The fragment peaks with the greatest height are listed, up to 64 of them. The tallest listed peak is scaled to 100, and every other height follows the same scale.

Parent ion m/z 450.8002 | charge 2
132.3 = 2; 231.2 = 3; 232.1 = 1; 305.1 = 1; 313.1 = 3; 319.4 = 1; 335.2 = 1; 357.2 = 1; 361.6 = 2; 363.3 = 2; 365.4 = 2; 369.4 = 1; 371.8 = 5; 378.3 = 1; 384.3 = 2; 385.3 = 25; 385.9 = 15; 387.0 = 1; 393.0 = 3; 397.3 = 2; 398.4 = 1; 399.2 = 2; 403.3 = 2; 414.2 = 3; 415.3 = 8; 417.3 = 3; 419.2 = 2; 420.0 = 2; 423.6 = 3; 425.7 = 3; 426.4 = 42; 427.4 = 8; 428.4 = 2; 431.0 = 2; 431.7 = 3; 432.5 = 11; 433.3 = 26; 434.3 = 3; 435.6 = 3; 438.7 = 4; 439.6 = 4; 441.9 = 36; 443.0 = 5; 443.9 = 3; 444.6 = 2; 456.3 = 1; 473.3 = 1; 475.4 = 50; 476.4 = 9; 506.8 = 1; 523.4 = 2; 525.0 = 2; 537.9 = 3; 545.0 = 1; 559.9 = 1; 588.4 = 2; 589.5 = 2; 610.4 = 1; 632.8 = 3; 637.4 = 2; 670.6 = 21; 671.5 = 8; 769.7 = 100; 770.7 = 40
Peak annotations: 132.3 (y1); 231.2 (y2); 475.4 (y4); 426.4 (b4); 670.6 (b6); 769.7 (b7); 385.3 (b7++); 441.9 (p-H2O++); 427.4 (b4 13C); 476.4 (y4 13C); 671.5 (b6 13C); 770.7 (b7 13C)
Proposed peptides:
- KALIPFVL - 95%
PTMs: none
Calculated mass: 899.5844 Da
Intensity explained: 68%
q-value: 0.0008
Precursor neutral mass: 899.586 Da

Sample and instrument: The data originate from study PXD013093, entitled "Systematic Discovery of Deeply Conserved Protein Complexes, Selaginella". This one is from Selaginella moellendorffii. Sample details: run type: fraction series; material: green tissue; extract: native protein extract, size exclusion chromatography; fraction: SEC fraction 04. Protease for the digest: trypsin. Instrument for these spectra: Orbitrap Fusion Lumos. Fragment tolerance: 0.5 m/z.